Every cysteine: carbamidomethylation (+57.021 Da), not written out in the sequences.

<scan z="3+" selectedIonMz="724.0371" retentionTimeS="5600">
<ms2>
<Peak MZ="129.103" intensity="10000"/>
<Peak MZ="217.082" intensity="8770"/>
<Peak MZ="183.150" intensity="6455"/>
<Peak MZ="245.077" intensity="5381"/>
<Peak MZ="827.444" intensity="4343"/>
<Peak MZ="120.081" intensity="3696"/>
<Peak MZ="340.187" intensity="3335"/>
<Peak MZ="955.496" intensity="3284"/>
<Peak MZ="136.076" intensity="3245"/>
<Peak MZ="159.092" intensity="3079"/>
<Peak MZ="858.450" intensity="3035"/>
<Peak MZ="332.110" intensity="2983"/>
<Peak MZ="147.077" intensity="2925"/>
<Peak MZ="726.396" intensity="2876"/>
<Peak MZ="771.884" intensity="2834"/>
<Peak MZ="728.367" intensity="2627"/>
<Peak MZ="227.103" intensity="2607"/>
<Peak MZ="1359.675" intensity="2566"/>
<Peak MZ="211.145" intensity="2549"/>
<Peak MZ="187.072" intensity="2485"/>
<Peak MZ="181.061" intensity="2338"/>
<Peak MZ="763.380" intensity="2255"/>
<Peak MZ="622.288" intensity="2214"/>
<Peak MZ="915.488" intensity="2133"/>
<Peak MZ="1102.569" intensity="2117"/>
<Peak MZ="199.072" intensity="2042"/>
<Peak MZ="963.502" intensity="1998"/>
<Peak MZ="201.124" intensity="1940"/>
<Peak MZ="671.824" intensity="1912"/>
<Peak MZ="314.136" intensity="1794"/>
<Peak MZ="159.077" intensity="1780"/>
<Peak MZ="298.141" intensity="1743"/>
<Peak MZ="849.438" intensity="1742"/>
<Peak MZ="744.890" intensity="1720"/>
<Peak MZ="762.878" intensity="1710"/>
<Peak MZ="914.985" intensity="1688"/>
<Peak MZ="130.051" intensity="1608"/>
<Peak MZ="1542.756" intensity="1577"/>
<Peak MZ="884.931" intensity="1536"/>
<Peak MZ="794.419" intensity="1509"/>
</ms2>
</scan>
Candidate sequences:
  DEPLEVKEQFQTFRLYQ	fairly confident, 90%
Modified residues: none
Elemental formula: C99H148N24O31
Monoisotopic mass: 2169.0742 Da
Mass error: +7.0 ppm
Backbone bonds with an ion: 9 of 16
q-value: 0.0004
Source protein: Sin3 histone deacetylase corepressor complex component SDS3 isoform X1 (LOC113508796, A0A7E5X3A2)
Position in protein: 68-84
Observed mass: 2169.089 Da
Residues the ladder does not order: D1-E2, E5-K7, E8-Q9, F13-Y16
Peak identities:
m/z 120.081: immonium F
m/z 130.051: y1-NH3
m/z 136.076: immonium Y
m/z 147.077: y1
m/z 183.150: PL-CO internal
m/z 211.145: PL internal
m/z 217.082: a2
m/z 227.103: EP internal
m/z 245.077: b2
m/z 314.136: a3
m/z 340.187: EPL internal
m/z 671.824: y10-NH3^2
m/z 726.396: y5
m/z 827.444: y6
m/z 849.438: y13-H2O^2
m/z 858.450: y13^2
m/z 914.985: y14^2
m/z 915.488: y14^2 iso1
m/z 955.496: y7
m/z 963.502: y15^2
m/z 1102.569: y8
m/z 1359.675: y10

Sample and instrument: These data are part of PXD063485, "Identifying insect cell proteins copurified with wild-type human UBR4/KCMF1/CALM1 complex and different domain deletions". In terms of species, the sample is from Trichoplusia ni. Human UBR4/KCMF1/CALM1 E4 ubiquitin ligase complexes (wild type and deletions of the KCMF1 ZZ-DZB domain, the UBR4 BS2 domain or the UBR4 UBL domain) were purified from insect cells. LC-MS identified insect proteins that copurify with the complexes, looking for proteins lost on domain deletion. Digests with three proteases were used to map the native N-termini of the copurified proteins. Each run is a combined search result covering several complex variants. Sample conditions: strain: High Five cells; material: purified recombinant human UBR4/KCMF1/CALM1 complex with copurified insect proteins; extract: HisTrap affinity and size-exclusion purification. The proteins had been digested by Asp-N. Which instrument and fragmentation? Orbitrap Exploris 480 and HCD.